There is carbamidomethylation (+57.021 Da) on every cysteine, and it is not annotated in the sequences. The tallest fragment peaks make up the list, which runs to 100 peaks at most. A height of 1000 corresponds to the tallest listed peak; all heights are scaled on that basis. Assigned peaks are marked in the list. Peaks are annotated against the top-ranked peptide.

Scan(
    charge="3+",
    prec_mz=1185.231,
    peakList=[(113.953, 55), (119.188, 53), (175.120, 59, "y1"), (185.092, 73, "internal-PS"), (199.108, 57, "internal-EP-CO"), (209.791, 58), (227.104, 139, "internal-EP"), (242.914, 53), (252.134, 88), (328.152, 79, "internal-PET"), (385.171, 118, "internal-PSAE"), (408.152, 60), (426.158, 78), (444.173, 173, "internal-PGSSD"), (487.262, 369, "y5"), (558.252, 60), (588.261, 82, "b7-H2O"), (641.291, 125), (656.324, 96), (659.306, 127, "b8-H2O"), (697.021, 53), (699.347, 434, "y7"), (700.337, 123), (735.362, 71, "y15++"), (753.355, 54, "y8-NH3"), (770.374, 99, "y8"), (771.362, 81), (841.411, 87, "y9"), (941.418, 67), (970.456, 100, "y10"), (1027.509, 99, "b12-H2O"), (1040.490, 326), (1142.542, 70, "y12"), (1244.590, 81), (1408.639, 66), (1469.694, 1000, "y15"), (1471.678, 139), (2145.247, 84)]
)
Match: SSSATTAAPATVPSAEPGSSDIVPETTAEAAPN[Deamidated]GSPAR
Confidence in the match: 60%
Other contenders: other [40%]
Measured neutral mass: 3552.671 Da

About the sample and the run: The sample derives from Cupriavidus necator H16. Digested with trypsin. Instrument of acquisition: Q Exactive HF. Peaks come from MaxQuant's processed lists, in which most multiply charged fragments are given as 1+.